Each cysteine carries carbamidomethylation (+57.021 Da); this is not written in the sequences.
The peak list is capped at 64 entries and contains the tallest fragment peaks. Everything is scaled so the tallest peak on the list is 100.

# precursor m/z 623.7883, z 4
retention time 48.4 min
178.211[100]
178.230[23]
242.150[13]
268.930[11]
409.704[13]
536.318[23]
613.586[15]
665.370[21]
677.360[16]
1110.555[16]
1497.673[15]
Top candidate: LQCK(+114.04)GHGECPTTENTETFIR, probability 60%; none of these, probability 40%
Measured neutral mass: 2491.124 Da
Identified fragments:
178.211[100] ?
178.230[23] ?
242.150[13] b2
268.930[11] ?
409.704[13] ?
536.318[23] y4
613.586[15] ?
665.370[21] y5
677.360[16] ?
1110.555[16] y9
1497.673[15] ?

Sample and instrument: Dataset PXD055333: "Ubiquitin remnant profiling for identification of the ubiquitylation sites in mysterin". Species: Homo sapiens. Recorded for this sample: strain: HEK293T; material: cells; genotype: mysterin RING finger and ATPase mutant (H4014N/K2426A/K2775A) overexpression; extract: K-ε-GG ubiquitin remnant peptide enrichment. The protein sample was treated with trypsin for digestion. The instrument was Orbitrap Fusion Lumos, and the fragmentation method was HCD.